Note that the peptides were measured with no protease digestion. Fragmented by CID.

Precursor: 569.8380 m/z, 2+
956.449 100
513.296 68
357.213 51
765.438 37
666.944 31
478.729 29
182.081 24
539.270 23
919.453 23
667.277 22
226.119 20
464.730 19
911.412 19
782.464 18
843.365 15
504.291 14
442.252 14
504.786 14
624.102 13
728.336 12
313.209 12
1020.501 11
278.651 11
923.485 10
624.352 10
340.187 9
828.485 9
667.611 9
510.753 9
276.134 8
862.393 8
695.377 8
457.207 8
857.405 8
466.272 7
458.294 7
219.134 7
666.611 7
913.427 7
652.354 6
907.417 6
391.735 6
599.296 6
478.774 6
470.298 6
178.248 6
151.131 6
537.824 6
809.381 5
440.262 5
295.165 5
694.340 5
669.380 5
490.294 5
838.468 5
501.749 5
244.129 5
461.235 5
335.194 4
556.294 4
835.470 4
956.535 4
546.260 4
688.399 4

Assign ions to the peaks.
357.213 = y3 | 470.298 = y4 | 313.209 = b2 | 556.294 = b4 | 278.651 = b4 2+ | 669.380 = b5 | 335.194 = b5 2+ | 782.464 = b6 | 391.735 = b6 2+ | 440.262 = b7 2+ | 504.291 = b8 2+ | 340.187 = y3-NH3 | 539.270 = b4-NH3 | 652.354 = b5-NH3 | 765.438 = b6-NH3

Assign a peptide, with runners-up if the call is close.
1. RRQDLLPQL (confidence 0.99)
Likely also present: FQSHVEDLY (2+), giving 182.081 = y1 | 276.134 = b2 | 295.165 = y2 | 599.296 = b5 | 728.336 = b6 | 843.365 = b7 | 862.393 = y7 | 956.449 = b8